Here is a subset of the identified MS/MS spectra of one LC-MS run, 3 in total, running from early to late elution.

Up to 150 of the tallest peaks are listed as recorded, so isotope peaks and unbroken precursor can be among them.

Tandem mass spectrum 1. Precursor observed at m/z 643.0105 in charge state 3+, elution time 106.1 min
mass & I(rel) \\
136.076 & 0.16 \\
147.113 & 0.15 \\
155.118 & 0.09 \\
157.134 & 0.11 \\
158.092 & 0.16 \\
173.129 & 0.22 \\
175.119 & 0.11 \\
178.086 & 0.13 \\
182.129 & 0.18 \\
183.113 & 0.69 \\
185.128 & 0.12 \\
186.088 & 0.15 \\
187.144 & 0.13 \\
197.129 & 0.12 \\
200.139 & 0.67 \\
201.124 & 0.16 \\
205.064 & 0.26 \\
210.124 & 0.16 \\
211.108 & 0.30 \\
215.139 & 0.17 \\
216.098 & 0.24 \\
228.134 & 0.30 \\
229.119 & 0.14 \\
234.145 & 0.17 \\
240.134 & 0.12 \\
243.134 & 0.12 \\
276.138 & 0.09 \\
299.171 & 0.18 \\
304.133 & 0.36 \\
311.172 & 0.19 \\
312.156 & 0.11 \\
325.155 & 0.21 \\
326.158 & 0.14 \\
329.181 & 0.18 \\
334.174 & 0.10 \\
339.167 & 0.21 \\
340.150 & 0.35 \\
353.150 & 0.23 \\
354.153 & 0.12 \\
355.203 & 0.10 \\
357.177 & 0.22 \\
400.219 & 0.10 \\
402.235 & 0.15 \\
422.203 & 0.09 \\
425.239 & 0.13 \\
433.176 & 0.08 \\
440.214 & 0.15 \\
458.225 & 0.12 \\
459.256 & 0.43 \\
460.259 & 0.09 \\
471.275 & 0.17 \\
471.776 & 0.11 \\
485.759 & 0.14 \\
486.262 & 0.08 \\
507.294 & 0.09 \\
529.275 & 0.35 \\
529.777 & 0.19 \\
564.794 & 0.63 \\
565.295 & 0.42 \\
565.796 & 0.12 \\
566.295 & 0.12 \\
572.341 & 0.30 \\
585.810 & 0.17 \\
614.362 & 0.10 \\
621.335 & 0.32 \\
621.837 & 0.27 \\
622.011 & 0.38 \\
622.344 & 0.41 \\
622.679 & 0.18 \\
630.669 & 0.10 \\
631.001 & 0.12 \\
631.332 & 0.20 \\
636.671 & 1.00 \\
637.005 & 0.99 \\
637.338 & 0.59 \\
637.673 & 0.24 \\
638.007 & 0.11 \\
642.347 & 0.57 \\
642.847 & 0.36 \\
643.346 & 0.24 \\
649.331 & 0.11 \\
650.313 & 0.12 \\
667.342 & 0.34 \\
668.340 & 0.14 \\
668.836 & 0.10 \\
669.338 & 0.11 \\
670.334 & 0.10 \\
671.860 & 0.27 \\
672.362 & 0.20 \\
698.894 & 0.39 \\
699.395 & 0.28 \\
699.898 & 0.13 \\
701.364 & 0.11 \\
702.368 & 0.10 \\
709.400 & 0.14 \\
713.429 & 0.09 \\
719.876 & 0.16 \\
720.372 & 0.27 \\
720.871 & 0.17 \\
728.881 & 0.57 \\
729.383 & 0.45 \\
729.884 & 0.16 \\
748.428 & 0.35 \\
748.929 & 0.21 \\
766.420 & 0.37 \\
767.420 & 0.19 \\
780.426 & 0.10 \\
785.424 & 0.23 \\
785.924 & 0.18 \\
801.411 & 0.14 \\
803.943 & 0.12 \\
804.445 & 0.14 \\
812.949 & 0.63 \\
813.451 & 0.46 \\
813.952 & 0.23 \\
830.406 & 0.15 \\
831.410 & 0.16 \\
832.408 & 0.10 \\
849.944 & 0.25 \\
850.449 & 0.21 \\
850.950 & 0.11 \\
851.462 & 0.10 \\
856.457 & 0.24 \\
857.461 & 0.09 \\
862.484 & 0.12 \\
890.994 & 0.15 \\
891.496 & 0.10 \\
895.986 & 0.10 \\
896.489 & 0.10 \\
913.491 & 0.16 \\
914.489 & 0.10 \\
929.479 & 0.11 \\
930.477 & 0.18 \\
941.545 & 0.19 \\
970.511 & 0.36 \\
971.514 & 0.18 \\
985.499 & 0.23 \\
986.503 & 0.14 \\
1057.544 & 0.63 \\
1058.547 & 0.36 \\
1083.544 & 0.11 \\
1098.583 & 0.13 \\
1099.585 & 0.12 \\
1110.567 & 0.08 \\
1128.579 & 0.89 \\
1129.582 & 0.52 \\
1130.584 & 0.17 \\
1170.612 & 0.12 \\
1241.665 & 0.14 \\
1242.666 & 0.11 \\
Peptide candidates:
1. QVEINTIASGFGHLGPASK at M+1, probability 99%
Molecular formula: C85H136N24O27
Share of listed intensity explained: 57%
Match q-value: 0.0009
Observed mass: 1926.010 Da (M+1 peak)
Order not shown by the fragments: Q1-V2, P16-A17
Ions assigned:
147.113,y_1
157.134,internal IA-28
185.128,internal IA
187.144,internal TI-28
197.129,internal TI-18
200.139,a_2
201.124,internal VE-28
210.124,b_2-18
211.108,b_2-17
215.139,internal TI
216.098,internal NT
228.134,b_2
229.119,internal VE
234.145,y_2
243.134,internal EI
329.181,a_3
339.167,b_3-18
340.150,b_3-17
355.203,y_7^2+
357.177,b_3
400.219,internal NTIA
402.235,y_4
458.225,internal EINT
459.256,y_5
460.259,y_5 isotope
485.759,y_10^2+
486.262,y_10^2+ isotope
529.275,y_11^2+
529.777,y_11^2+ isotope
564.794,y_12^2+
565.295,y_12^2+ isotope
565.796,y_12^2+ 2nd isotope
566.295,y_12^2+ 3rd isotope
572.341,y_6
621.335,y_13^2+
621.837,y_13^2+ isotope
636.671,prec-18^3+
637.005,prec-18^3+ isotope
637.338,prec-18^3+ 2nd isotope
637.673,prec-18^3+ 3rd isotope
667.342,b_6-18
668.340,b_6-18 isotope
669.338,b_6-18 2nd isotope
671.860,y_14^2+
672.362,y_14^2+ isotope
709.400,y_7
719.876,y_15-18^2+
720.372,y_15-17^2+
720.871,y_15-17^2+ isotope
728.881,y_15^2+
729.383,y_15^2+ isotope
729.884,y_15^2+ 2nd isotope
766.420,y_8
767.420,y_8 isotope
780.426,b_7-18
785.424,y_16^2+
785.924,y_16^2+ isotope
849.944,y_17^2+
850.449,y_17^2+ isotope
850.950,y_17^2+ 2nd isotope
913.491,y_9
914.489,y_9 isotope
970.511,y_10
971.514,y_10 isotope
1057.544,y_11
1058.547,y_11 isotope
1110.567,y_12-18
1128.579,y_12
1129.582,y_12 isotope
1130.584,y_12 2nd isotope
1241.665,y_13
1242.666,y_13 isotope

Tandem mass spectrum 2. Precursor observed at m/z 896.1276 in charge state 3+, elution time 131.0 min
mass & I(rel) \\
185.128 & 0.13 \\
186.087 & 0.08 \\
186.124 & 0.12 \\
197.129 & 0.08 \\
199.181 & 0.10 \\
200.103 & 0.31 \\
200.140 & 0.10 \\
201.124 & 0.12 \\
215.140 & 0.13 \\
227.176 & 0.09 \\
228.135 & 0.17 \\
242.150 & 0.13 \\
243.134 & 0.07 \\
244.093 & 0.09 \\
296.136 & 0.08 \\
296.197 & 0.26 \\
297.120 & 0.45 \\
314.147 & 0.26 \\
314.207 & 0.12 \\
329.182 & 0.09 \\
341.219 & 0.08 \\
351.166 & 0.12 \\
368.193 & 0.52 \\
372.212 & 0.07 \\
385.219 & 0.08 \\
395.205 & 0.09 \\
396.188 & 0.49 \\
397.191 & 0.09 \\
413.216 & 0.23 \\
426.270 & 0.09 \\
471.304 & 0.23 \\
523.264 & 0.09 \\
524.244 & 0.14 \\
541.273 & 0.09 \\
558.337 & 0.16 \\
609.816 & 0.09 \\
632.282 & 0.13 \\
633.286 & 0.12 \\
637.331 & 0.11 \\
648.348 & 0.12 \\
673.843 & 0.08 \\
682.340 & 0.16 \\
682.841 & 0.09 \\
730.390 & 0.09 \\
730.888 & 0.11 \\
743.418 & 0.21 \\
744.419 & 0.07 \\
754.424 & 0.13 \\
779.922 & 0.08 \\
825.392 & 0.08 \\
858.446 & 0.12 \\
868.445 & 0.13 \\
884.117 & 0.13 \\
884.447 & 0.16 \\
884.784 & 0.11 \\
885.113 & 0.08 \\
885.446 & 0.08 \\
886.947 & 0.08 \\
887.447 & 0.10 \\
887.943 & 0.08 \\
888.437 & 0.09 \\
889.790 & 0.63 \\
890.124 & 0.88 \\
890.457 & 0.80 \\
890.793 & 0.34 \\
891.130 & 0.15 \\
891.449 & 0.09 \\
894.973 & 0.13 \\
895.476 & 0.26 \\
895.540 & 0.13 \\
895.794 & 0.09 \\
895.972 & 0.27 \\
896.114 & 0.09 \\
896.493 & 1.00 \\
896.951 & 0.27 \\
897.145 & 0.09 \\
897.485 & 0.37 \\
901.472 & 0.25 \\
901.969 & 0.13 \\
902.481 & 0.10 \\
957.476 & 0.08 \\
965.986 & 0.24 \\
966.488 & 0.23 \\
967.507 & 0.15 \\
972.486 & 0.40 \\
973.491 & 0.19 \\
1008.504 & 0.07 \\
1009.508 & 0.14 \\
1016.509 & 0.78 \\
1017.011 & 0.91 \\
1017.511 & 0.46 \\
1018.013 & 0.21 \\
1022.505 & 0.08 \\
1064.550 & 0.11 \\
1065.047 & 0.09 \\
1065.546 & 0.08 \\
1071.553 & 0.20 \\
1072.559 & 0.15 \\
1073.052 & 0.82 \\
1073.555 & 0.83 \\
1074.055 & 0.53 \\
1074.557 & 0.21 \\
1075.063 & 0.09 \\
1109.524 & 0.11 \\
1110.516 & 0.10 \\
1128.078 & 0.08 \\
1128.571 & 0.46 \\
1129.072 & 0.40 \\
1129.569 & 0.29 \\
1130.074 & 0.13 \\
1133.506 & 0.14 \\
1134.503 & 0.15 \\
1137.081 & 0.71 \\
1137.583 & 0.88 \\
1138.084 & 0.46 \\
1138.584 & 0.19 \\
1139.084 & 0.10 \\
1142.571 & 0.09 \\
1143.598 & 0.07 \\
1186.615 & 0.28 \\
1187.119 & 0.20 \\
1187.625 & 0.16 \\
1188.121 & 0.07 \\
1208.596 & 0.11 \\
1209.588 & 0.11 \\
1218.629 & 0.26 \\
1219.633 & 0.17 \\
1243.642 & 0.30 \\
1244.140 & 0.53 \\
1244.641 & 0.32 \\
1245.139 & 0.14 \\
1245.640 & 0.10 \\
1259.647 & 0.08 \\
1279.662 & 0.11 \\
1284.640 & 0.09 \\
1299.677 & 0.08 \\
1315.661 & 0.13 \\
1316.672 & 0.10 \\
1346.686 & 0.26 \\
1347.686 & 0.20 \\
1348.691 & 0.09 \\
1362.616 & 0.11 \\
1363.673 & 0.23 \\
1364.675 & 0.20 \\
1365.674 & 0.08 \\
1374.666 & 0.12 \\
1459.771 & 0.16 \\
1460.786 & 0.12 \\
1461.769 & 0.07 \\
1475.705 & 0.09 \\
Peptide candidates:
1. QANVQLTENEVIQFVNDNASPAKR at M+1, probability 99%
Molecular formula: C114H185N35O40
Share of listed intensity explained: 68%
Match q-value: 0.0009
Observed mass: 2685.361 Da (M+1 peak)
Order not shown by the fragments: Q1-A2, N9-E10, N18-A19, P21-R24
Ions assigned:
186.087,internal AN
197.129,internal LT-18
200.103,b_2
200.140,internal AK
215.140,internal LT
228.135,internal VQ
242.150,internal QL
244.093,internal EN
296.136,b_3-18
297.120,b_3-17
314.147,b_3
341.219,internal VQL
372.212,y_7^2+
385.219,a_4
395.205,b_4-18
396.188,b_4-17
397.191,b_4-17 isotope
413.216,b_4
471.304,y_4
523.264,b_5-18
524.244,b_5-17
541.273,b_5
558.337,y_5
609.816,y_11^2+
637.331,b_6-17
673.843,y_12^2+
730.390,y_13^2+
730.888,y_13^2+ isotope
743.418,y_7
744.419,y_7 isotope
779.922,y_14^2+
858.446,y_8
889.790,prec-18^3+
890.124,prec-18^3+ isotope
890.457,prec-18^3+ 2nd isotope
890.793,prec-18^3+ 3rd isotope
895.794,prec^3+
901.472,y_16^2+
901.969,y_16^2+ isotope
957.476,y_17-17^2+
965.986,y_17^2+
966.488,y_17^2+ isotope
972.486,y_9
973.491,y_9 isotope
1016.509,y_18^2+
1017.011,y_18^2+ isotope
1017.511,y_18^2+ 2nd isotope
1018.013,y_18^2+ 3rd isotope
1071.553,y_10
1072.559,y_10 isotope
1073.052,y_19^2+
1073.555,y_19^2+ isotope
1074.055,y_19^2+ 2nd isotope
1074.557,y_19^2+ 3rd isotope
1109.524,b_10-18
1128.078,y_20-18^2+
1128.571,y_20-17^2+
1129.072,y_20-17^2+ isotope
1129.569,y_20-17^2+ 2nd isotope
1130.074,y_20-17^2+ 3rd isotope
1137.081,y_20^2+
1137.583,y_20^2+ isotope
1138.084,y_20^2+ 2nd isotope
1138.584,y_20^2+ 3rd isotope
1186.615,y_21^2+
1187.119,y_21^2+ isotope
1187.625,y_21^2+ 2nd isotope
1188.121,y_21^2+ 3rd isotope
1208.596,b_11-18
1218.629,y_11
1219.633,y_11 isotope
1243.642,y_22^2+
1244.140,y_22^2+ isotope
1244.641,y_22^2+ 2nd isotope
1245.139,y_22^2+ 3rd isotope
1346.686,y_12
1347.686,y_12 isotope
1348.691,y_12 2nd isotope
1459.771,y_13
1460.786,y_13 isotope

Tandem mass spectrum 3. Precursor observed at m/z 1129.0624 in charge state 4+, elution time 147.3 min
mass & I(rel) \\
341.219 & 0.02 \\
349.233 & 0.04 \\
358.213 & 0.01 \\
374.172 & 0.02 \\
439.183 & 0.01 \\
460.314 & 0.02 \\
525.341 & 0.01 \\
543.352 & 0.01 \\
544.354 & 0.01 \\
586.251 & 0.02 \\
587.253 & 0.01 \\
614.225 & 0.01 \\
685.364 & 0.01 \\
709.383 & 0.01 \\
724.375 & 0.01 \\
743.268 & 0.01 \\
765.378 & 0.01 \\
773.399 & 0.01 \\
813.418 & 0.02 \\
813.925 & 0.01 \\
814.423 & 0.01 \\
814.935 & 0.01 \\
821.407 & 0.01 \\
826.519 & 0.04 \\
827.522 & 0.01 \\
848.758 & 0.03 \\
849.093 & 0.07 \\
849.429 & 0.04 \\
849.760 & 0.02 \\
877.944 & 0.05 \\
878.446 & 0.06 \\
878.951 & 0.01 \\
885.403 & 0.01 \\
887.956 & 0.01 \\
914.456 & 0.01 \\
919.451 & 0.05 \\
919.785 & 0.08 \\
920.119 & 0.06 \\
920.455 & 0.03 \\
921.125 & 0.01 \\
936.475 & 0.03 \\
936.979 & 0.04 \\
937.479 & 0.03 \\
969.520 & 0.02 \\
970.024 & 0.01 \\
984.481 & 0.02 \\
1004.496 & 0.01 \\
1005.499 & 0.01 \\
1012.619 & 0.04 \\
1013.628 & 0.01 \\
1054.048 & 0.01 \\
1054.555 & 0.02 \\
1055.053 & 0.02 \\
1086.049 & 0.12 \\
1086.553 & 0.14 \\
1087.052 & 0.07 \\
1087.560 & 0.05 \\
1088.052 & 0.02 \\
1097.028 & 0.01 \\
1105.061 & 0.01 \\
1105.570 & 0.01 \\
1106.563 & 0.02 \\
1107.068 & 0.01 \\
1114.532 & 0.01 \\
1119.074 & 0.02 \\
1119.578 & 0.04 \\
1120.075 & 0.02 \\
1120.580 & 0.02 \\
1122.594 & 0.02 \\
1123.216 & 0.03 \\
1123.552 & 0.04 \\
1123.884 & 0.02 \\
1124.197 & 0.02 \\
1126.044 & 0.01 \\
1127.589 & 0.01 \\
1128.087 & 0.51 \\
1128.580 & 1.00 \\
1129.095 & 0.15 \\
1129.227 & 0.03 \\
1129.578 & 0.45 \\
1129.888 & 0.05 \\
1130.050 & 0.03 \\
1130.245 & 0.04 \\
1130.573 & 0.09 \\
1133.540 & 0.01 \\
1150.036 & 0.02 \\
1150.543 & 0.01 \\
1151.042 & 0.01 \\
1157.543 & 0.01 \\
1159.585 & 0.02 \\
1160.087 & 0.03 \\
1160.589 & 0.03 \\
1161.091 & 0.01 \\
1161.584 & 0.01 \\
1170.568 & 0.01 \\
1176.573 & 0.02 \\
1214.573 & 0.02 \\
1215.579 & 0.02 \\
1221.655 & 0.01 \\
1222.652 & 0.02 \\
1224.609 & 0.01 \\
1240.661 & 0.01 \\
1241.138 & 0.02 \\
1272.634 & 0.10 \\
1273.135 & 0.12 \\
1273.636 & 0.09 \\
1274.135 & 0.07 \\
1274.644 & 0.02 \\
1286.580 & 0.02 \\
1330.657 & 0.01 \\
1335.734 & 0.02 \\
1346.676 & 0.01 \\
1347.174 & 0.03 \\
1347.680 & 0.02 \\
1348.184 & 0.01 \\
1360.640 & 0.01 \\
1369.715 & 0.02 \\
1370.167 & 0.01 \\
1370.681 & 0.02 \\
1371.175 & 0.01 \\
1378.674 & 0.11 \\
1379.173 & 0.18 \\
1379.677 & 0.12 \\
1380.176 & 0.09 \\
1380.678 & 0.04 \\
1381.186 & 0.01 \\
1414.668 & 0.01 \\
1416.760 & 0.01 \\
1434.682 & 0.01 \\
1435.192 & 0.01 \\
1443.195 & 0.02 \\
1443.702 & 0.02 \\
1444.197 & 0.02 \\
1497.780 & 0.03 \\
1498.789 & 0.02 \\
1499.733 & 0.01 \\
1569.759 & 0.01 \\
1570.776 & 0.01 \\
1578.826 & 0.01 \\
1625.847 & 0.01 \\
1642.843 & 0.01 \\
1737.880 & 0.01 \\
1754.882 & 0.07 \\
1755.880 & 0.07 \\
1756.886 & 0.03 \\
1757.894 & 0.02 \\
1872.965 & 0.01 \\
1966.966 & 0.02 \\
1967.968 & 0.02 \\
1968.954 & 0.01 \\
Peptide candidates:
1. INLKPFISVC(nem)EQQEPDPEFPTTPM(ox)PNPEEGKTSLDLSIK at M+3, probability 90%
Molecular formula: C200H313N47O67S2
Share of listed intensity explained: 70%
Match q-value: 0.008
Observed mass: 4512.220 Da (M+3 peak)
Order not shown by the fragments: I1-L3, K4-I7, S8-V9, C10-E11, P15-D16, P17-E18, P20-T22, M24-N26, P27-D35, L36-K39
Ions assigned:
341.219,b_3
358.213,internal PFI
374.172,internal PEF
439.183,internal EPDP
460.314,y_4
586.251,internal PDPEF
587.253,internal PDPEF isotope
614.225,internal C(nem)EQQ
685.364,b_11^2+
724.375,y_20^3+
773.399,y_21^3+
813.418,b_13^2+
813.925,b_13^2+ isotope
814.423,b_13^2+ 2nd isotope
826.519,b_7
827.522,b_7 isotope
848.758,y_23^3+
849.093,y_23^3+ isotope
849.429,y_23^3+ 2nd isotope
849.760,y_23^3+ 3rd isotope
877.944,b_14^2+
878.446,b_14^2+ isotope
878.951,b_14^2+ 2nd isotope
887.956,y_16^2+
919.451,y_25^3+
919.785,y_25^3+ isotope
920.119,y_25^3+ 2nd isotope
920.455,y_25^3+ 3rd isotope
936.475,y_17^2+
936.979,y_17^2+ isotope
937.479,y_17^2+ 2nd isotope
1012.619,b_9
1013.628,b_9 isotope
1054.048,y_20-64^2+
1054.555,y_20-64^2+ isotope
1055.053,y_20-64^2+ 2nd isotope
1086.049,y_20^2+
1086.553,y_20^2+ isotope
1087.052,y_20^2+ 2nd isotope
1087.560,y_20^2+ 3rd isotope
1097.028,b_18^2+
1127.589,y_21-64^2+
1128.087,y_21-64^2+ isotope
1128.580,y_21-64^2+ 2nd isotope
1159.585,y_21^2+
1160.087,y_21^2+ isotope
1160.589,y_21^2+ 2nd isotope
1161.091,y_21^2+ 3rd isotope
1170.568,b_19^2+
1272.634,y_23^2+
1273.135,y_23^2+ isotope
1273.636,y_23^2+ 2nd isotope
1274.135,y_23^2+ 3rd isotope
1346.676,y_25-64^2+
1347.174,y_25-64^2+ isotope
1347.680,y_25-64^2+ 2nd isotope
1348.184,y_25-64^2+ 3rd isotope
1369.715,b_11
1370.167,y_25-17^2+
1378.674,y_25^2+
1379.173,y_25^2+ isotope
1379.677,y_25^2+ 2nd isotope
1380.176,y_25^2+ 3rd isotope
1416.760,y_13
1434.682,y_26-17^2+
1435.192,y_26-17^2+ isotope
1443.195,y_26^2+
1443.702,y_26^2+ isotope
1444.197,y_26^2+ 2nd isotope
1497.780,b_12
1498.789,b_12 isotope
1625.847,b_13
1754.882,b_14
1755.880,b_14 isotope
1756.886,b_14 2nd isotope
1757.894,b_14 3rd isotope
1966.966,b_16
1967.968,b_16 isotope

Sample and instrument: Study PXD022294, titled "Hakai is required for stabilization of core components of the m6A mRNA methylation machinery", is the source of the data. Taxon: Drosophila melanogaster. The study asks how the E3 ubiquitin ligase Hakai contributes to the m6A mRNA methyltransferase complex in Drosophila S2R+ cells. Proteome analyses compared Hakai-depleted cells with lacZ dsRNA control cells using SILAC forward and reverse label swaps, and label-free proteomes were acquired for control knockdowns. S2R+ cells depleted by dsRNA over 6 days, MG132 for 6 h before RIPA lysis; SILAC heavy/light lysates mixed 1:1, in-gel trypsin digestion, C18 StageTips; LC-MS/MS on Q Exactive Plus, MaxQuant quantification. Experimental condition: strain: S2R+; material: cells; silac mix: Hakai knockdown (heavy) vs lacZ control knockdown (light), forward. Digestion: trypsin. Instrument: Q Exactive Plus, HCD.